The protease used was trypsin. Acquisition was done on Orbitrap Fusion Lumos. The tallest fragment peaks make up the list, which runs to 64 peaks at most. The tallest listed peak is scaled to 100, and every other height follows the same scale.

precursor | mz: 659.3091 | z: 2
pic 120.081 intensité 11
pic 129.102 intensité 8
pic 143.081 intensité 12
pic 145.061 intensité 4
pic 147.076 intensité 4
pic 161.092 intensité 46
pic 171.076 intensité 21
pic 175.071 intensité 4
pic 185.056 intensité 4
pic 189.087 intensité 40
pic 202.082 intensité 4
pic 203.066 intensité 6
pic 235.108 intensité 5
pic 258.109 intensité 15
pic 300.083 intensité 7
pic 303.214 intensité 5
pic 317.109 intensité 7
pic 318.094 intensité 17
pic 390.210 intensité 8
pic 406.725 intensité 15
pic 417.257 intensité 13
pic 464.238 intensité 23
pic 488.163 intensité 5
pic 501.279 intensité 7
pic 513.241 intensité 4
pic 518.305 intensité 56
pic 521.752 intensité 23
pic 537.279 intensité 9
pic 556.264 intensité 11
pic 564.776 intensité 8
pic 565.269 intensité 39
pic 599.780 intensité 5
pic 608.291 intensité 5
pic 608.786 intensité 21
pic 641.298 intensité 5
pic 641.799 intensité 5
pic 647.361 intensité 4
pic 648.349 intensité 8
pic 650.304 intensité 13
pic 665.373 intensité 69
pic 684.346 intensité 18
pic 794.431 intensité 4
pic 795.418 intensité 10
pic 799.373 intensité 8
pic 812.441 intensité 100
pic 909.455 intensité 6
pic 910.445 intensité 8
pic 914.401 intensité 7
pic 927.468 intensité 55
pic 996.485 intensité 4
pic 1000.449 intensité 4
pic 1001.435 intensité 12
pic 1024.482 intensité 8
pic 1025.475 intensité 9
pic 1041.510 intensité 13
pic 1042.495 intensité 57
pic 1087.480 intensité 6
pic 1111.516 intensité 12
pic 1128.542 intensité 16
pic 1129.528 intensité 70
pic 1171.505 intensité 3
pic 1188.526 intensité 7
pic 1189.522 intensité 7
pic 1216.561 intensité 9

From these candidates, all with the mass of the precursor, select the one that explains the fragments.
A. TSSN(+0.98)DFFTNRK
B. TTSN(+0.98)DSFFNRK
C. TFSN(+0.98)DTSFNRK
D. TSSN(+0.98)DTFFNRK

Choice A, TSSN(+0.98)DFFTNRK. Number of matched b and y ions: 16 for A, 5 for B, 5 for C and 14 for D.

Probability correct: 99%
Explained peaks:
y2	303.214
y3	417.257
y4	518.305
y5	665.373
y6	812.441
y6++	406.725
y7	927.468
y7++	464.238
y8	1042.495
y8++	521.752
y9	1129.528
y9++	565.269
y10	1216.561
y10++	608.786
b2	189.087
b10	1171.505
y1-H2O	129.102
y4-NH3	501.279
y5-H2O	647.361
y5-NH3	648.349
y6-H2O	794.431
y6-NH3	795.418
y7-H2O	909.455
y7-NH3	910.445
y8-H2O	1024.482
y8-NH3	1025.475
y8-NH3++	513.241
y9-H2O	1111.516
y9-H2O++	556.264
y10-H2O++	599.780
b2-H2O	171.076
b3-H2O	258.109
b5-H2O	488.163
a2	161.092
precursor-H2O++	650.304
int(SS-CO)	147.076
int(SS)	175.071
int(SN(+0.98)-H2O)	185.056
int(SN(+0.98))	203.066
int(SN(+0.98)D-H2O)	300.083
int(SN(+0.98)D)	318.094
imm(F)	120.081